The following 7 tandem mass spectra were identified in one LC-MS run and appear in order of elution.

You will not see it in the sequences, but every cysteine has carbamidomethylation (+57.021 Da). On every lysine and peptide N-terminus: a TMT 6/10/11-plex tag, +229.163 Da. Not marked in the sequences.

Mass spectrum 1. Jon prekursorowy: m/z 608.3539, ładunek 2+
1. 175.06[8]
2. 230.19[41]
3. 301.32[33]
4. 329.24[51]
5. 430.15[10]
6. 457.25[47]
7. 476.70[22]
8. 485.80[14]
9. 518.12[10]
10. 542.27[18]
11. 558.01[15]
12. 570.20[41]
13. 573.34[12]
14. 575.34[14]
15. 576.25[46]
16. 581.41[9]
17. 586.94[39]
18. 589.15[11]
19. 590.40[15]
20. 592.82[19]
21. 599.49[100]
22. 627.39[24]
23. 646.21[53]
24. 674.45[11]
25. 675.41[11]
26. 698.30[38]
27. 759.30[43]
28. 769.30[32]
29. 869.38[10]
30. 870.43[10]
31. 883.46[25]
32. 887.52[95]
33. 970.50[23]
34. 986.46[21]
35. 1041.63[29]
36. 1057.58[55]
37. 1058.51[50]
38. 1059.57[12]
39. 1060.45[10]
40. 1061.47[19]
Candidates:
1. VQLGAANSAR (confidence 99%)
Modified residues: only the fixed ones
Molecular formula: C48[13C]4H91N16[15N]O16
Protein: DNA double-strand break repair Rad50 ATPase (PAPYR_5885, A0ABQ8UKV2)
Annotation:
1. 175.06[8] (y1)
2. 230.19[41] (unknown)
3. 301.32[33] (a1)
4. 329.24[51] (b1)
5. 430.15[10] (y4-NH3)
6. 457.25[47] (b2)
7. 476.70[22] (unknown)
8. 485.80[14] (unknown)
9. 518.12[10] (y5)
10. 542.27[18] (a3)
11. 558.01[15] (unknown)
12. 570.20[41] (b3)
13. 573.34[12] (unknown)
14. 575.34[14] (unknown)
15. 576.25[46] (unknown)
16. 581.41[9] (unknown)
17. 586.94[39] (unknown)
18. 589.15[11] (y6)
19. 590.40[15] (unknown)
20. 592.82[19] (unknown)
21. 599.49[100] (precursor-H2O(2+))
22. 627.39[24] (b4)
23. 646.21[53] (y7)
24. 674.45[11] (unknown)
25. 675.41[11] (unknown)
26. 698.30[38] (b5)
27. 759.30[43] (y8)
28. 769.30[32] (b6)
29. 869.38[10] (y9-H2O)
30. 870.43[10] (y9-NH3)
31. 883.46[25] (b7)
32. 887.52[95] (y9)
33. 970.50[23] (b8)
34. 986.46[21] (unknown)
35. 1041.63[29] (b9)
36. 1057.58[55] (unknown)
37. 1058.51[50] (unknown)
38. 1059.57[12] (unknown)
39. 1060.45[10] (unknown)
40. 1061.47[19] (unknown)

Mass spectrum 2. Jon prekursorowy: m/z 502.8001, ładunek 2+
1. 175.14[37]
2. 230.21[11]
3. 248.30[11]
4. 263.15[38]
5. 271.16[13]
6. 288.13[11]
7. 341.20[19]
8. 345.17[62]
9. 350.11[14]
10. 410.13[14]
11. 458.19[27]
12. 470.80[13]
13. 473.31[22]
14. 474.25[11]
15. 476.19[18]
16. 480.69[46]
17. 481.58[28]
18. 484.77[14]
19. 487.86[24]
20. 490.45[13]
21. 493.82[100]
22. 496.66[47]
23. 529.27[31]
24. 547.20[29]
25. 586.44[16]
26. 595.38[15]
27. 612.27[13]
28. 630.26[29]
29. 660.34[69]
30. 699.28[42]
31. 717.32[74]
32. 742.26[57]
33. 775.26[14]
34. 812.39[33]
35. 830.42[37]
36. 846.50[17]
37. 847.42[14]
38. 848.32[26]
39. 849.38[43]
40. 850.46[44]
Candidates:
1. DIATSLR (confidence 99%)
Modified residues: only the fixed ones
Molecular formula: C40[13C]4H78N11[15N]O14
Protein: tRNA-splicing endonuclease positive effector (PAPYR_10549, A0ABQ8U5S2)
Annotation:
1. 175.14[37] (y1)
2. 230.21[11] (unknown)
3. 248.30[11] (unknown)
4. 263.15[38] (unknown)
5. 271.16[13] (y2-NH3)
6. 288.13[11] (y2)
7. 341.20[19] (unknown)
8. 345.17[62] (b1)
9. 350.11[14] (unknown)
10. 410.13[14] (unknown)
11. 458.19[27] (b2)
12. 470.80[13] (unknown)
13. 473.31[22] (unknown)
14. 474.25[11] (unknown)
15. 476.19[18] (y4)
16. 480.69[46] (unknown)
17. 481.58[28] (unknown)
18. 484.77[14] (unknown)
19. 487.86[24] (unknown)
20. 490.45[13] (unknown)
21. 493.82[100] (precursor-H2O(2+))
22. 496.66[47] (unknown)
23. 529.27[31] (b3)
24. 547.20[29] (y5)
25. 586.44[16] (unknown)
26. 595.38[15] (unknown)
27. 612.27[13] (b4-H2O)
28. 630.26[29] (b4)
29. 660.34[69] (y6)
30. 699.28[42] (b5-H2O)
31. 717.32[74] (b5)
32. 742.26[57] (unknown)
33. 775.26[14] (unknown)
34. 812.39[33] (b6-H2O)
35. 830.42[37] (b6)
36. 846.50[17] (unknown)
37. 847.42[14] (unknown)
38. 848.32[26] (unknown)
39. 849.38[43] (unknown)
40. 850.46[44] (unknown)

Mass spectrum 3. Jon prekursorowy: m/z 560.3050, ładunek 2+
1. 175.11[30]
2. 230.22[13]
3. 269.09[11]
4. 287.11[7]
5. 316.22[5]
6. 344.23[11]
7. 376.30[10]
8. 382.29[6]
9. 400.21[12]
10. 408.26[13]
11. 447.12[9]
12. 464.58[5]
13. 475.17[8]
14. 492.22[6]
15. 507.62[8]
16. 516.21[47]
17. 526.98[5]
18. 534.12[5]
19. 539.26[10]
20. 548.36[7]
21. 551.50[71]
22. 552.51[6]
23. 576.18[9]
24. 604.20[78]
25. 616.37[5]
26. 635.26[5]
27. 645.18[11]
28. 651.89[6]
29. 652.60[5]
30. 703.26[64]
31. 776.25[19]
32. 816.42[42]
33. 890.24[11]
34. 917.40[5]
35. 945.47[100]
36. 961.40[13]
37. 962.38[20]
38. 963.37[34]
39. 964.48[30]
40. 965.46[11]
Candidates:
1. NMEVLER (confidence 99%)
Modified residues: only the fixed ones
Molecular formula: C44[13C]4H83N12[15N]O15S
Protein: Duf1000 Domain of Thioredoxin-Li 1 (PAPYR_4076, A0ABQ8UNG1)
Annotation:
1. 175.11[30] (y1)
2. 230.22[13] (unknown)
3. 269.09[11] (unknown)
4. 287.11[7] (y2-NH3)
5. 316.22[5] (a1)
6. 344.23[11] (b1)
7. 376.30[10] (unknown)
8. 382.29[6] (unknown)
9. 400.21[12] (y3-NH3)
10. 408.26[13] (unknown)
11. 447.12[9] (a2)
12. 464.58[5] (unknown)
13. 475.17[8] (b2)
14. 492.22[6] (unknown)
15. 507.62[8] (unknown)
16. 516.21[47] (y4)
17. 526.98[5] (unknown)
18. 534.12[5] (unknown)
19. 539.26[10] (unknown)
20. 548.36[7] (unknown)
21. 551.50[71] (precursor-H2O(2+))
22. 552.51[6] (unknown)
23. 576.18[9] (a3)
24. 604.20[78] (b3)
25. 616.37[5] (unknown)
26. 635.26[5] (unknown)
27. 645.18[11] (y5)
28. 651.89[6] (unknown)
29. 652.60[5] (unknown)
30. 703.26[64] (b4)
31. 776.25[19] (y6)
32. 816.42[42] (b5)
33. 890.24[11] (unknown)
34. 917.40[5] (a6)
35. 945.47[100] (b6)
36. 961.40[13] (unknown)
37. 962.38[20] (unknown)
38. 963.37[34] (unknown)
39. 964.48[30] (unknown)
40. 965.46[11] (unknown)

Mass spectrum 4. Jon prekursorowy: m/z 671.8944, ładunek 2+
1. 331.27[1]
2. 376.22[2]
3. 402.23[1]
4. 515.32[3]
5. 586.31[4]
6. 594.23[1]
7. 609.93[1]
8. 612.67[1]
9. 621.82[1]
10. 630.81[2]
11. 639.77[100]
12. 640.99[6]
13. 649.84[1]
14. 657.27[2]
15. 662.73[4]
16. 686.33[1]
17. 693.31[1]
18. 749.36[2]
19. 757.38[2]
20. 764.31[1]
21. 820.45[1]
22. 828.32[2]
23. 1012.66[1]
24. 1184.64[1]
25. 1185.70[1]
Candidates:
1. TALAYAM[+15.9949]K (confidence 90%)
Modified residues: oxidation on M7
Molecular formula: C55[13C]8H105N11[15N]2O16S
Protein: Vesicle-associated membrane protein 7B (PAPYR_5991, A0ABQ8UK34)
Annotation:
1. 331.27[1] (unknown)
2. 376.22[2] (y1)
3. 402.23[1] (b2)
4. 515.32[3] (b3)
5. 586.31[4] (b4)
6. 594.23[1] (unknown)
7. 609.93[1] (unknown)
8. 612.67[1] (unknown)
9. 621.82[1] (unknown)
10. 630.81[2] (unknown)
11. 639.77[100] (unknown)
12. 640.99[6] (unknown)
13. 649.84[1] (unknown)
14. 657.27[2] (unknown)
15. 662.73[4] (precursor-H2O(2+))
16. 686.33[1] (unknown)
17. 693.31[1] (unknown)
18. 749.36[2] (b5)
19. 757.38[2] (unknown)
20. 764.31[1] (unknown)
21. 820.45[1] (b6)
22. 828.32[2] (y5)
23. 1012.66[1] (unknown)
24. 1184.64[1] (unknown)
25. 1185.70[1] (unknown)

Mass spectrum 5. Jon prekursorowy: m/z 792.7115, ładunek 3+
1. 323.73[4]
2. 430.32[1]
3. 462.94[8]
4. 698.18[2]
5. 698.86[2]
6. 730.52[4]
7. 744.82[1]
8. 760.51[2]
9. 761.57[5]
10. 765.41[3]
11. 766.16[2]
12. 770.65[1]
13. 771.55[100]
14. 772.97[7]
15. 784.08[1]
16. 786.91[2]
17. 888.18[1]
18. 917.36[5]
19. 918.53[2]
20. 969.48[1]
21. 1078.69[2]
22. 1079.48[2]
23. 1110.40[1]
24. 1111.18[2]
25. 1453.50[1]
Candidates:
1. WGEAEDVSM[+15.9949]SDYDNKR (confidence 90%)
Modified residues: oxidation on M9
Molecular formula: C95[13C]8H156N24[15N]2O36S
Protein: Polymer-forming cytoskeletal family protein (PAPYR_5261, A0ABQ8UQI2)
Annotation:
1. 323.73[4] (y3(2+))
2. 430.32[1] (unknown)
3. 462.94[8] (y5(2+))
4. 698.18[2] (unknown)
5. 698.86[2] (unknown)
6. 730.52[4] (y10(2+))
7. 744.82[1] (unknown)
8. 760.51[2] (unknown)
9. 761.57[5] (y4)
10. 765.41[3] (unknown)
11. 766.16[2] (unknown)
12. 770.65[1] (unknown)
13. 771.55[100] (unknown)
14. 772.97[7] (unknown)
15. 784.08[1] (unknown)
16. 786.91[2] (precursor-H2O(3+))
17. 888.18[1] (unknown)
18. 917.36[5] (b6)
19. 918.53[2] (b6+i)
20. 969.48[1] (unknown)
21. 1078.69[2] (unknown)
22. 1079.48[2] (unknown)
23. 1110.40[1] (unknown)
24. 1111.18[2] (unknown)
25. 1453.50[1] (unknown)

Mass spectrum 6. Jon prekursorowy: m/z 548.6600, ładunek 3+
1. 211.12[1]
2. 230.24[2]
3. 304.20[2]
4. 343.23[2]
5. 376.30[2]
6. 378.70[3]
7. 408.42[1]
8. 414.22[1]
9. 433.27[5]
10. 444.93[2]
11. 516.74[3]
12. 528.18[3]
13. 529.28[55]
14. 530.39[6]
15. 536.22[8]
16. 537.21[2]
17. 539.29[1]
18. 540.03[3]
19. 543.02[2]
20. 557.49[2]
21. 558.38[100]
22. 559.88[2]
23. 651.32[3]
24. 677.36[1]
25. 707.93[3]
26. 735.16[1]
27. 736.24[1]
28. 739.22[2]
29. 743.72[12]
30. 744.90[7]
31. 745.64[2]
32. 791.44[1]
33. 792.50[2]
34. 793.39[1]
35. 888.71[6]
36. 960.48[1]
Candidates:
1. IADARPNMLGK (confidence 99%)
Modified residues: only the fixed ones
Molecular formula: C66[13C]8H128N18[15N]2O19S
Protein: Fe-hydrogenase (PAPYR_8158, A0ABQ8UGQ1)
Annotation:
1. 211.12[1] (unknown)
2. 230.24[2] (unknown)
3. 304.20[2] (unknown)
4. 343.23[2] (unknown)
5. 376.30[2] (unknown)
6. 378.70[3] (b5(2+))
7. 408.42[1] (unknown)
8. 414.22[1] (unknown)
9. 433.27[5] (y2)
10. 444.93[2] (unknown)
11. 516.74[3] (unknown)
12. 528.18[3] (unknown)
13. 529.28[55] (b3)
14. 530.39[6] (b3+i)
15. 536.22[8] (unknown)
16. 537.21[2] (unknown)
17. 539.29[1] (unknown)
18. 540.03[3] (unknown)
19. 543.02[2] (unknown)
20. 557.49[2] (unknown)
21. 558.38[100] (y8(2+))
22. 559.88[2] (unknown)
23. 651.32[3] (y10(2+))
24. 677.36[1] (unknown)
25. 707.93[3] (unknown)
26. 735.16[1] (unknown)
27. 736.24[1] (unknown)
28. 739.22[2] (unknown)
29. 743.72[12] (unknown)
30. 744.90[7] (unknown)
31. 745.64[2] (unknown)
32. 791.44[1] (y5)
33. 792.50[2] (unknown)
34. 793.39[1] (unknown)
35. 888.71[6] (unknown)
36. 960.48[1] (unknown)

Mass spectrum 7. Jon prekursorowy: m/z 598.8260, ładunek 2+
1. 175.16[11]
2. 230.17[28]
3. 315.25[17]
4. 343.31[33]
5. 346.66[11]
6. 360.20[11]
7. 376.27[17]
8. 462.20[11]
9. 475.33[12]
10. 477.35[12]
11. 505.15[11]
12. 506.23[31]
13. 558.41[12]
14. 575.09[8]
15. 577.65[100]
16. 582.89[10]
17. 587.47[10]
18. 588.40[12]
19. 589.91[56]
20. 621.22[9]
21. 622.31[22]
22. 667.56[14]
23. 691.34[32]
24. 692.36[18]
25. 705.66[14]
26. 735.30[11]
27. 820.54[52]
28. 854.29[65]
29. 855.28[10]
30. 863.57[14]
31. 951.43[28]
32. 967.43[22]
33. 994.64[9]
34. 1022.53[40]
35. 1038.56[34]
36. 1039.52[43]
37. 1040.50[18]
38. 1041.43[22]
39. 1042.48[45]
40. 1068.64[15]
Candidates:
1. LYWQMAR (confidence 99%)
Modified residues: only the fixed ones
Molecular formula: C53[13C]4H86N13[15N]O12S
Protein: Amino acid transporter (PAPYR_111, A0ABQ8UUV7)
Annotation:
1. 175.16[11] (y1)
2. 230.17[28] (unknown)
3. 315.25[17] (a1)
4. 343.31[33] (b1)
5. 346.66[11] (unknown)
6. 360.20[11] (y3-NH3)
7. 376.27[17] (unknown)
8. 462.20[11] (unknown)
9. 475.33[12] (unknown)
10. 477.35[12] (unknown)
11. 505.15[11] (y4)
12. 506.23[31] (b2)
13. 558.41[12] (unknown)
14. 575.09[8] (unknown)
15. 577.65[100] (unknown)
16. 582.89[10] (unknown)
17. 587.47[10] (unknown)
18. 588.40[12] (unknown)
19. 589.91[56] (precursor-H2O(2+))
20. 621.22[9] (unknown)
21. 622.31[22] (unknown)
22. 667.56[14] (unknown)
23. 691.34[32] (y5)
24. 692.36[18] (unknown)
25. 705.66[14] (unknown)
26. 735.30[11] (unknown)
27. 820.54[52] (b4)
28. 854.29[65] (y6)
29. 855.28[10] (y6+i)
30. 863.57[14] (unknown)
31. 951.43[28] (b5)
32. 967.43[22] (unknown)
33. 994.64[9] (unknown)
34. 1022.53[40] (b6)
35. 1038.56[34] (unknown)
36. 1039.52[43] (unknown)
37. 1040.50[18] (unknown)
38. 1041.43[22] (unknown)
39. 1042.48[45] (unknown)
40. 1068.64[15] (unknown)

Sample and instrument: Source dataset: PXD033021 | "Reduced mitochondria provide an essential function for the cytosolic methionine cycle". Sample source (organism): Paratrimastix pyriformis. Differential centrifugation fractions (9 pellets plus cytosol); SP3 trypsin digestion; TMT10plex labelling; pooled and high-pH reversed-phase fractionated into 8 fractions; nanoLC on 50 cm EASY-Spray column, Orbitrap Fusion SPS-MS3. Conditions of this sample: material: cells; tmt channels: differential centrifugation subcellular fractions (LOPIT). Protease: trypsin. Fragmentation: CID; instrument: Orbitrap Fusion. MS2 resolution: low (0.5 m/z tolerance).